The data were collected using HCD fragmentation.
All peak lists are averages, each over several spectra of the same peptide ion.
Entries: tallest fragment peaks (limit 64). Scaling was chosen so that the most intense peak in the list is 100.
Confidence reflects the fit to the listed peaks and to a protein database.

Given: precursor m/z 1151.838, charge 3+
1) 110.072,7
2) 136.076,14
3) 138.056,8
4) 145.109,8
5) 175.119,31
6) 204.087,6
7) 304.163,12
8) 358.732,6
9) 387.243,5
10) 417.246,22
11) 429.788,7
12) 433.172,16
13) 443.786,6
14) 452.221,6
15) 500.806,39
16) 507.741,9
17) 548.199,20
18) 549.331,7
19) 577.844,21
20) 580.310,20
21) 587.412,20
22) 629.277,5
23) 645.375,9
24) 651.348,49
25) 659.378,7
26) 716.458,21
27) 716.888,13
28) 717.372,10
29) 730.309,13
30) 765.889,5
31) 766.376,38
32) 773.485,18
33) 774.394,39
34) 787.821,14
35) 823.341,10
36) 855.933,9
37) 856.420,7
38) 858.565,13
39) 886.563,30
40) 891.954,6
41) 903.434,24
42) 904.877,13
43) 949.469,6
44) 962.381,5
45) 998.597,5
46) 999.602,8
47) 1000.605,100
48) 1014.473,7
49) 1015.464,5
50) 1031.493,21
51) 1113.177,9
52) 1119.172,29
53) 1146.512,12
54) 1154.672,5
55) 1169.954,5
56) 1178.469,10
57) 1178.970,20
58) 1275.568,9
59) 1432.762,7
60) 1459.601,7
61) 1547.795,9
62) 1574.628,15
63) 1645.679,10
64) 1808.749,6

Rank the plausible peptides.
(itraq4)-GLK(itraq4)EGINPGYDDYADS(ph)DEDQHDAYLER
ID confidence: firm
Alternative assignments: none

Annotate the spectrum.
110.072	Imm-H
136.076	Imm-Y
145.109	cleaved tag
175.119	y1
304.163	y2
358.732	b4++
387.243	b5++
417.246	y3
433.172	internal PGYD
443.786	b6++
452.221	y7++
500.806	b7++
507.741	y8-NH3++
548.199	internal PGYDD
549.331	b8++
577.844	b9++
580.310	y4
587.412	b3
629.277	y10-H2O++
651.348	y5
659.378	b10++
716.458	b4
716.888	b11++
730.309	y12-H3PO4++
765.889	b12-NH3++
766.376	y6
773.485	b5
787.821	y13-H3PO4++
823.341	y14-H3PO4++
855.933	b13++
856.420	b13++ isotope
858.565	a6
886.563	b6
903.434	y7
904.877	y15-H3PO4++
962.381	y16-H3PO4++
1000.605	b7
1014.473	y8-NH3
1015.464	y8-NH3 isotope
1031.493	y8
1119.172	precursor-H3PO4+++
1146.512	y9
1154.672	b9
1178.469	y20-H3PO4++
1178.970	y20-H3PO4++ isotope
1275.568	y10
1432.762	b11
1459.601	y12-H3PO4
1547.795	b12
1574.628	y13-H3PO4
1645.679	y14-H3PO4
1808.749	y15-H3PO4

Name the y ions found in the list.
y1, y2, y3, y4, y5, y6, y7, y8, y9 and y10.

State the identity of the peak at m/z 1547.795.
That peak, m/z 1547.795, is b12: the first 12 residues (GLKEGINPGYDD), charge 1+.